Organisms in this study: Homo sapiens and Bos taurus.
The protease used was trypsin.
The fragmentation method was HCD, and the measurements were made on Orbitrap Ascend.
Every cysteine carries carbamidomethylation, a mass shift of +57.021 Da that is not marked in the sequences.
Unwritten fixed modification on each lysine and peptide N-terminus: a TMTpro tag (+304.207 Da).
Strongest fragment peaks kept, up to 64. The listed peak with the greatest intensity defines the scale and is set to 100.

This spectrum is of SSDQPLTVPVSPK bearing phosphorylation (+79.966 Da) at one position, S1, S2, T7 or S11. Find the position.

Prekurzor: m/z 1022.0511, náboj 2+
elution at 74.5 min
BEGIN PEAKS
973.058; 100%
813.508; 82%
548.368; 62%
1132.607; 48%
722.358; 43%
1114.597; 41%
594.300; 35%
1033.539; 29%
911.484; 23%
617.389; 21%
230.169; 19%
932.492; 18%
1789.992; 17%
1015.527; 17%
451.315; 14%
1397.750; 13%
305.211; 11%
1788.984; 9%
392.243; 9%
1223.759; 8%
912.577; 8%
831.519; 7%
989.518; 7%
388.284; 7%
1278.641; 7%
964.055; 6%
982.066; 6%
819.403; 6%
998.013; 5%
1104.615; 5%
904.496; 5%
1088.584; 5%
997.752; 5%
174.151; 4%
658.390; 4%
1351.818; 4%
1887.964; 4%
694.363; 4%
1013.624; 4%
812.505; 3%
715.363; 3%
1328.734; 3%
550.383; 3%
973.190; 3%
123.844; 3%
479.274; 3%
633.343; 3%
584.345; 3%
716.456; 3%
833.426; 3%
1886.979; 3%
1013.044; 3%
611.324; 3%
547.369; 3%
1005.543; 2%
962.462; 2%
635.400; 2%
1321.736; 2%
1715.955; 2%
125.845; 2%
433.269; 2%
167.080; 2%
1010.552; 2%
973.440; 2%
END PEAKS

The modified site is S11, giving SSDQPLTVPVS(+79.97)PK. Putting the modification on S11 matches y5 at 911.484, b7 at 1033.539 and b8 at 1132.607; putting it on T7 does not. Looking at b3 at 594.300, b4 at 722.358 and b8 at 1132.607, the match is with S11, not with S2. Ion(s) b3 at 594.300, b4 at 722.358 and b8 at 1132.607: match for S11, no match for S1.

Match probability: 0.99
Ion assignments: 305.211 = cleaved tag; 392.243 = b1; 451.315 = y1; 479.274 = b2; 548.368 = y2; 594.300 = b3; 617.389 = y3-H3PO4; 694.363 = a4; 715.363 = y3; 716.456 = y4-H3PO4; 722.358 = b4; 813.508 = y5-H3PO4; 819.403 = b5; 904.496 = a6; 911.484 = y5; 912.577 = y6-H3PO4; 932.492 = b6; 973.058 = p-H3PO4^2; 1005.543 = a7; 1010.552 = y6; 1013.044 = p-H2O^2; 1013.624 = y7-H3PO4; 1015.527 = b7-H2O; 1033.539 = b7; 1104.615 = a8; 1114.597 = b8-H2O; 1132.607 = b8; 1223.759 = y9-H3PO4; 1321.736 = y9; 1328.734 = b10; 1351.818 = y10-H3PO4; 1397.750 = b11-H3PO4